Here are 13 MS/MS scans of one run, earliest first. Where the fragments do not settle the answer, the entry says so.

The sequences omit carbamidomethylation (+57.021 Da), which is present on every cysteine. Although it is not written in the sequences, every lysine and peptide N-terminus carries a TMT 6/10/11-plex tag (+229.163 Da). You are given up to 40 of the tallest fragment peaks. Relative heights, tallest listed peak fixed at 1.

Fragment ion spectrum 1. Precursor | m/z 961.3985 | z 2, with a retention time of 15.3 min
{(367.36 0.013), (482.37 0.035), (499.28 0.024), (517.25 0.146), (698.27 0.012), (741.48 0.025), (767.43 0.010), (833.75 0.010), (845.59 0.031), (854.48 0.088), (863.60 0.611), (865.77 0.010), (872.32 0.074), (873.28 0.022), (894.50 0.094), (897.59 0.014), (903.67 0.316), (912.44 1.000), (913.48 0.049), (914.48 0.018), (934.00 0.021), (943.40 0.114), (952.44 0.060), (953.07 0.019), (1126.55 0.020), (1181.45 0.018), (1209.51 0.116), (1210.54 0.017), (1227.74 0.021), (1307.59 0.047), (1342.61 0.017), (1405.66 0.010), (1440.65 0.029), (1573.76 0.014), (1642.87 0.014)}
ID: HDTSAS[+79.9663]TQST[+79.9663]PASSR
Estimated probability: 40%
Next best: HDTSASTQS[+79.9663]T[+79.9663]PASSR (confidence 30%); HDTSAST[+79.9663]QST[+79.9663]PASSR (confidence 25%)
Positional isomers that this scan does not fully resolve.
Organism: Mus musculus
Ions assigned, taking the likeliest candidate:
| m/z | ion |
|---|---|
| 367.36 | b1 |
| 482.37 | b2 |
| 517.25 | y5 |
| 741.48 | b5 |
| 767.43 | y7-H2O |
| 912.44 | p-H3PO4++ |
| 952.44 | p-H2O++ |
| 1126.55 | b9-H3PO4 |
| 1307.59 | b10-H3PO4 |
| 1342.61 | y13-H3PO4 |
| 1405.66 | b10 |
| 1440.65 | y13 |
| 1573.76 | b12 |

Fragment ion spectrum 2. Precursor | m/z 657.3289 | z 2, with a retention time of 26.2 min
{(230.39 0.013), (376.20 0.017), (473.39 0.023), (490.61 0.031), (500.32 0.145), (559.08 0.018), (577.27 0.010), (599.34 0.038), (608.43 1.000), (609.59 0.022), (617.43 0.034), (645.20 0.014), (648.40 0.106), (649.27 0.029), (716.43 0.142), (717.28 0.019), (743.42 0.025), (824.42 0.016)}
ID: SNS[+79.9663]PENK
Estimated probability: 80%
Next best: S[+79.9663]NSPENK (confidence 15%)
Positional isomers that this scan does not fully resolve.
Organism: Mus musculus
Ions assigned, taking the likeliest candidate:
| m/z | ion |
|---|---|
| 473.39 | y2-NH3 |
| 500.32 | b3-H3PO4 |
| 608.43 | p-H3PO4++ |
| 648.40 | p-H2O++ |
| 716.43 | y4 |
| 717.28 | y4 iso1 |
| 824.42 | b5 |

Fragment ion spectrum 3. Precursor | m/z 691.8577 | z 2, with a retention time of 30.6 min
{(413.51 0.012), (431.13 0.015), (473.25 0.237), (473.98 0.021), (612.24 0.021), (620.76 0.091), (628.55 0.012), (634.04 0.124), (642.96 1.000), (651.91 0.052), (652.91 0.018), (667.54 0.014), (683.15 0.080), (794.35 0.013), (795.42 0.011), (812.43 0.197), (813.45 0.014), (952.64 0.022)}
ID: NSPNTS[+79.9663]PK
Estimated probability: 75%
Next best: NSPNT[+79.9663]SPK (confidence 10%)
Positional isomers that this scan does not fully resolve.
Organism: Mus musculus
Ions assigned, taking the likeliest candidate:
| m/z | ion |
|---|---|
| 473.25 | y2 |
| 642.96 | p-H3PO4++ |
| 812.43 | b6-H3PO4 |
| 813.45 | b6-H3PO4 iso1 |
| 952.64 | y6 |

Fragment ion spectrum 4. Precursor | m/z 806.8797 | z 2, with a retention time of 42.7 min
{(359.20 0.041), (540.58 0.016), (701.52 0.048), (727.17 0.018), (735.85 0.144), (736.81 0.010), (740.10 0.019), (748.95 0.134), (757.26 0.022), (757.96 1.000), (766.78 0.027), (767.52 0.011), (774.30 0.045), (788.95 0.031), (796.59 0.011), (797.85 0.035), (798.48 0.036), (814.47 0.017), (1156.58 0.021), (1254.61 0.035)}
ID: EPS[+79.9663]TTSGGGQLNR
Estimated probability: 30%
Next best: EPSTTS[+79.9663]GGGQLNR (confidence 25%); EPST[+79.9663]TSGGGQLNR (confidence 20%); EPSTT[+79.9663]SGGGQLNR (confidence 15%)
Positional isomers that this scan does not fully resolve.
Organism: Mus musculus
Ions assigned, taking the likeliest candidate:
| m/z | ion |
|---|---|
| 359.20 | b1 |
| 701.52 | y7 |
| 757.96 | p-H3PO4++ |
| 797.85 | p-H2O++ |
| 814.47 | b6-H3PO4 |
| 1156.58 | y12-H3PO4 |
| 1254.61 | y12 |

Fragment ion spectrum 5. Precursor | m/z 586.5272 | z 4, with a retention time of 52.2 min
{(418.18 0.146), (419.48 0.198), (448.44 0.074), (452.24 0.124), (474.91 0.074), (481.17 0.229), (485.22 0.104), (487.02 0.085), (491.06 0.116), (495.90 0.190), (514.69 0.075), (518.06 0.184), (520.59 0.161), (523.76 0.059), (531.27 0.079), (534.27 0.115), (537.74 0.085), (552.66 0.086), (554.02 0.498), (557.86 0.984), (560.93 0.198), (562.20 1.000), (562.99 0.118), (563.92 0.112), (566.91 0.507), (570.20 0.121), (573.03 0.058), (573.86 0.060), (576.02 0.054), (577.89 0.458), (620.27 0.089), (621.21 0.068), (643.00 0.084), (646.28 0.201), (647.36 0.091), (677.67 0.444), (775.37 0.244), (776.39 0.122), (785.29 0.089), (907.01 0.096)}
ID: GTDDS[+79.9663]PKNSQEDLQDR
Estimated probability: 80%
Next best: GT[+79.9663]DDSPKNSQEDLQDR (confidence 20%)
Positional isomers that this scan does not fully resolve.
Ions assigned, taking the likeliest candidate:
| m/z | ion |
|---|---|
| 418.18 | y3 |
| 452.24 | y7++ |
| 485.22 | b3-H2O |
| 495.90 | y8++ |
| 520.59 | y11+++ |
| 531.27 | y4 |
| 552.66 | y9++ |
| 562.20 | p-H3PO4++++ |
| 576.02 | y12+++ |
| 620.27 | b7++ or y14-H3PO4+++ |
| 646.28 | y5 |
| 647.36 | y5 iso1 |
| 677.67 | b8++ |
| 775.37 | y6 |
| 776.39 | y6 iso1 |
| 785.29 | b5 |
| 907.01 | b12++ |

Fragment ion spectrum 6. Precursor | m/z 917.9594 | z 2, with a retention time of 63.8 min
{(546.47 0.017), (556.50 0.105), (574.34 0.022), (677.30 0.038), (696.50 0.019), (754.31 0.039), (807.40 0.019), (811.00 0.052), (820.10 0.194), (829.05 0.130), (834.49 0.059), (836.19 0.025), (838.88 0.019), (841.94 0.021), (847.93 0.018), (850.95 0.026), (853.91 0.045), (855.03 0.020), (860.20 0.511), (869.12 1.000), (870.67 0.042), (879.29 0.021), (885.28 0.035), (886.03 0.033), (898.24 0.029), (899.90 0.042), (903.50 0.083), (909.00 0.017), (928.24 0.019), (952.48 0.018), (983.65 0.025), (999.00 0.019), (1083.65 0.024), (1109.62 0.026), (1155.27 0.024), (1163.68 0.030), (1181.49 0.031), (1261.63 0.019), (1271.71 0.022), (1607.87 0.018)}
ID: RST[+79.9663]PT[+79.9663]PELTSK
Estimated probability: 55%
Next best: RS[+79.9663]TPT[+79.9663]PELTSK (confidence 20%)
Positional isomers that this scan does not fully resolve.
Ions assigned, taking the likeliest candidate:
| m/z | ion |
|---|---|
| 556.50 | b3-H3PO4 |
| 677.30 | y4 |
| 834.49 | b5-H3PO4 |
| 869.12 | p-H3PO4++ |
| 903.50 | y6 |
| 1083.65 | y8-H3PO4 |
| 1163.68 | y8-H2O |
| 1181.49 | y8 |
| 1271.71 | b8 |

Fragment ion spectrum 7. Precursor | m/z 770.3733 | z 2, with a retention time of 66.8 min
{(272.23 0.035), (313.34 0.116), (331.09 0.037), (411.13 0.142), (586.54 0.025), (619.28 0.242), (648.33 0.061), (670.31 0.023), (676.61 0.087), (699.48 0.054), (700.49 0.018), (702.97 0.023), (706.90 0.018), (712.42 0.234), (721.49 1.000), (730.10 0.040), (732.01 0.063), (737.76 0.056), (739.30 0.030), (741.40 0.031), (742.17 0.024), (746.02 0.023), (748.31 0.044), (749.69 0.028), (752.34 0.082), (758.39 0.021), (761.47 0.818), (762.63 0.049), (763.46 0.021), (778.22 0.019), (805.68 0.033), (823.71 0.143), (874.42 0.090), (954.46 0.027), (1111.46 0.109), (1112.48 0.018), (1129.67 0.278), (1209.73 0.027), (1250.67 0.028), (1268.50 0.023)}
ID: T[+79.9663]PGTPGTPSYPR
Estimated probability: 70%
Next best: TPGTPGT[+79.9663]PSYPR (confidence 10%); TPGT[+79.9663]PGTPSYPR (confidence 5%)
Positional isomers that this scan does not fully resolve.
Organism: Mus musculus
Ions assigned, taking the likeliest candidate:
| m/z | ion |
|---|---|
| 272.23 | y2 |
| 411.13 | b1 |
| 619.28 | y5 |
| 648.33 | b4-H2O |
| 721.49 | p-H3PO4++ |
| 761.47 | p-H2O++ |
| 874.42 | y8 |
| 1111.46 | y11-H2O |
| 1129.67 | y11 |
| 1250.67 | b10-H2O |
| 1268.50 | b10 |

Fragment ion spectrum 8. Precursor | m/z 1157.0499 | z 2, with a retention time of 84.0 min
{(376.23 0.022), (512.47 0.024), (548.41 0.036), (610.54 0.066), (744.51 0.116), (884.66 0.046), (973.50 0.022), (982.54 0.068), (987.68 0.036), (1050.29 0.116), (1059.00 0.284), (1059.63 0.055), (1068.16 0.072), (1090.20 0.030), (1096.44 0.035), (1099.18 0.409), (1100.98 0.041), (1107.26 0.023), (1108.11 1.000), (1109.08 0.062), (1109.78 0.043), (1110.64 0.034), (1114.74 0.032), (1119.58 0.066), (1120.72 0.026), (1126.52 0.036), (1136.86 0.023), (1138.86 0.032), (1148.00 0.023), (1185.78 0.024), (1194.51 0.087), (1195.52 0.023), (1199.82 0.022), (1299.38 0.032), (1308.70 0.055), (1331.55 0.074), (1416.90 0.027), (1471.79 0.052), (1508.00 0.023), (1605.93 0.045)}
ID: SHSS[+79.9663]PSLNPDAS[+79.9663]PVTAK
Estimated probability: 70%
Next best: S[+79.9663]HSSPSLNPDAS[+79.9663]PVTAK (confidence 10%); SHS[+79.9663]SPSLNPDAS[+79.9663]PVTAK (confidence 10%)
Positional isomers that this scan does not fully resolve.
Organism: Mus musculus
Ions assigned, taking the likeliest candidate:
| m/z | ion |
|---|---|
| 376.23 | y1 |
| 548.41 | y3 |
| 610.54 | b4-H3PO4 |
| 744.51 | y5 |
| 884.66 | y7-H3PO4 |
| 982.54 | y7 |
| 1108.11 | p-H3PO4++ |
| 1119.58 | b8 |
| 1120.72 | b8 iso1 |
| 1148.00 | p-H2O++ |
| 1194.51 | y9 |
| 1195.52 | y9 iso1 |
| 1308.70 | y10 |
| 1331.55 | b10 |
| 1471.79 | b12-H3PO4 |
| 1508.00 | y13-H3PO4 |
| 1605.93 | y13 |

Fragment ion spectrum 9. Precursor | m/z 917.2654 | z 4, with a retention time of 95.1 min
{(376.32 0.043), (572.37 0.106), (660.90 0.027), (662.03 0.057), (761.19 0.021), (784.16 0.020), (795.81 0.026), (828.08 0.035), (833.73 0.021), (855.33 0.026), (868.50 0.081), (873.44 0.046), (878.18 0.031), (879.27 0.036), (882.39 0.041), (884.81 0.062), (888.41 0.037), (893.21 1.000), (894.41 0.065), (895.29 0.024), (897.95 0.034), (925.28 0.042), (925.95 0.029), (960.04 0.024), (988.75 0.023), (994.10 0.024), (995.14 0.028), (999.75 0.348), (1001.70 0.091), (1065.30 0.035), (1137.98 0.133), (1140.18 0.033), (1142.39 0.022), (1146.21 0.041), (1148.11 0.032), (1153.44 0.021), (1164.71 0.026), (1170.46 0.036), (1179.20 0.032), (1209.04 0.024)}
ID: KLEQEQEGEKDIATEKPGS[+79.9663]PVK
Estimated probability: 55%
Ions assigned:
| m/z | ion |
|---|---|
| 376.32 | y1 |
| 572.37 | y3 |
| 784.16 | y11-H3PO4++ |
| 999.75 | b19-H3PO4+++ |
| 1001.70 | b11++ |

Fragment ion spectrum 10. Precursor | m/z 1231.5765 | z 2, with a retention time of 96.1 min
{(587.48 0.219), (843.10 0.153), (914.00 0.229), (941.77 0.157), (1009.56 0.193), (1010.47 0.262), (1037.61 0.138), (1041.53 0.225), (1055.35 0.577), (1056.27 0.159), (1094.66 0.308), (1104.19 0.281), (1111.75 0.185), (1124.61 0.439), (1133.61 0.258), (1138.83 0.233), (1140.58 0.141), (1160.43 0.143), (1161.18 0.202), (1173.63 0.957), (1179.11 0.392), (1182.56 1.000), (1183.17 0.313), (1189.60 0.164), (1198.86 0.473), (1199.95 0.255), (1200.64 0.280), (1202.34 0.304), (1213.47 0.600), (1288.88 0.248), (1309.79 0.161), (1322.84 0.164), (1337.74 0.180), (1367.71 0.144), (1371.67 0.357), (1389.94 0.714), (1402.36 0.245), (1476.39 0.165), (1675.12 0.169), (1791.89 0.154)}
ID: KPASVS[+79.9663]PTTPTS[+79.9663]PTEGEAS
Estimated probability: 70%
Ions assigned:
| m/z | ion |
|---|---|
| 587.48 | b1 |
| 941.77 | b5 |
| 1010.47 | b6-H3PO4 |
| 1055.35 | y10 |
| 1056.27 | y10 iso1 |
| 1094.66 | b17-H3PO4++ |
| 1179.11 | b18++ |
| 1182.56 | p-H3PO4++ |
| 1288.88 | b8-H2O |
| 1309.79 | b9-H3PO4 |

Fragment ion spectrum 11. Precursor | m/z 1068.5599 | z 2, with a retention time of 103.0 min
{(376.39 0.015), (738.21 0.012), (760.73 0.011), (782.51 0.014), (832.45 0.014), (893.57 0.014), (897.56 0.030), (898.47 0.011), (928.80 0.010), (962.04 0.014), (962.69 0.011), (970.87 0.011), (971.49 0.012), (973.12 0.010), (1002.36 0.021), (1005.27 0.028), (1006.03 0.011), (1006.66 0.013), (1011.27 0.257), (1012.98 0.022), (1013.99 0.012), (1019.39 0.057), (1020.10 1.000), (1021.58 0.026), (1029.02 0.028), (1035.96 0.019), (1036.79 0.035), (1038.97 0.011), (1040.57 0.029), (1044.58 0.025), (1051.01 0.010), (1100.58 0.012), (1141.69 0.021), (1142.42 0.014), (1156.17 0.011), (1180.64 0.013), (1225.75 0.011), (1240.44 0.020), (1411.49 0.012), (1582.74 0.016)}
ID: ASS[+79.9663]LNENVDHSALLK
Estimated probability: 50%
Next best: AS[+79.9663]SLNENVDHSALLK (confidence 40%)
Positional isomers that this scan does not fully resolve.
Organism: Mus musculus
Ions assigned, taking the likeliest candidate:
| m/z | ion |
|---|---|
| 897.56 | y6 |
| 898.47 | y6 iso1 |
| 1141.69 | b9-H3PO4 |

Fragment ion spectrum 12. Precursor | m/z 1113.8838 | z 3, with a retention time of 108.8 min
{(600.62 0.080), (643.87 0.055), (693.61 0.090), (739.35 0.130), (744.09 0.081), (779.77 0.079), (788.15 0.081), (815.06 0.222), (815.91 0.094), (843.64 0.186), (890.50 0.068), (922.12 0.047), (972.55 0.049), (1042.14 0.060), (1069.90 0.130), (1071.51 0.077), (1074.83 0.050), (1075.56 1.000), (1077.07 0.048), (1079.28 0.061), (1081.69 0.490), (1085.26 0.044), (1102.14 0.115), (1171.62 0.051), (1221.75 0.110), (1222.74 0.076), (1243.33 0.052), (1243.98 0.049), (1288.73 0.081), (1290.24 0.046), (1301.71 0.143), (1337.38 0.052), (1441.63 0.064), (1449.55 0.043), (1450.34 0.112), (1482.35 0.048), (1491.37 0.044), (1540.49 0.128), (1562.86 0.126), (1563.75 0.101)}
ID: TTSKPLISVTAQSSTES[+79.9663]TQDAYQDSR
Estimated probability: 25%
Next best: TTSKPLISVTAQSS[+79.9663]TESTQDAYQDSR (confidence 25%); TTSKPLISVTAQSST[+79.9663]ESTQDAYQDSR (confidence 15%); TTSKPLISVTAQSSTEST[+79.9663]QDAYQDSR (confidence 15%)
Positional isomers that this scan does not fully resolve.
Ions assigned, taking the likeliest candidate:
| m/z | ion |
|---|---|
| 600.62 | b7++ |
| 643.87 | b8++ |
| 693.61 | b9++ |
| 739.35 | y6 |
| 744.09 | b10++ |
| 779.77 | b11++ |
| 843.64 | b12++ |
| 1081.69 | p-H3PO4+++ |
| 1243.98 | b19++ |
| 1482.35 | b23++ |

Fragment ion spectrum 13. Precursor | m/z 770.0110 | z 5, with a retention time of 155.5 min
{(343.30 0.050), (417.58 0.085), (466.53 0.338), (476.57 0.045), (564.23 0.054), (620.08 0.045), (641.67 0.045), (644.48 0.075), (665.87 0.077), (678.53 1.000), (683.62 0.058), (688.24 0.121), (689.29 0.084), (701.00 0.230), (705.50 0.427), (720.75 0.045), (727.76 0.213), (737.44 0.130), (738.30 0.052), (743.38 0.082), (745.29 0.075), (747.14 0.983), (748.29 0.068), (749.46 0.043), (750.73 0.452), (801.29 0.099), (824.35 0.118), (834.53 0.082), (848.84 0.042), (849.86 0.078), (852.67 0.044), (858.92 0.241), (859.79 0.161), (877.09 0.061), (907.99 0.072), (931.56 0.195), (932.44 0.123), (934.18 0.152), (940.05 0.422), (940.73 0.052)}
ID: LPPGKPGVGDVSRPFS[+79.9663]PPIHSSS[+79.9663]PPPIAPLAR
Estimated probability: 45%
Next best: LPPGKPGVGDVSRPFS[+79.9663]PPIHS[+79.9663]SSPPPIAPLAR (confidence 10%); LPPGKPGVGDVSRPFS[+79.9663]PPIHSS[+79.9663]SPPPIAPLAR (confidence 10%); LPPGKPGVGDVSRPFSPPIHS[+79.9663]SS[+79.9663]PPPIAPLAR (confidence 10%)
Positional isomers that this scan does not fully resolve.
Ions assigned, taking the likeliest candidate:
| m/z | ion |
|---|---|
| 343.30 | b1 |
| 466.53 | y9++ |
| 705.50 | y13++ |
| 737.44 | y7 |
| 738.30 | y7 iso1 |
| 743.38 | b17+++ |
| 750.73 | p-H3PO4^5 |
| 824.35 | y22+++ |
| 834.53 | y8 |
| 858.92 | y16++ or b20+++ |
| 931.56 | y9 |
| 932.44 | y9 iso1 |
| 940.05 | b23-H3PO4+++ |

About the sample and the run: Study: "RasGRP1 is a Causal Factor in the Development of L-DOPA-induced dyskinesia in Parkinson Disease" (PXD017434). This one is from Mus musculus. Conditions of this sample: material: striatum; treatment: L-DOPA; extract: phosphopeptide enrichment (Fe-NTA). Cleaved with trypsin. The spectra come from Orbitrap Fusion, and fragmentation was by CID. Low-resolution MS/MS; allow 0.5 m/z on fragment masses.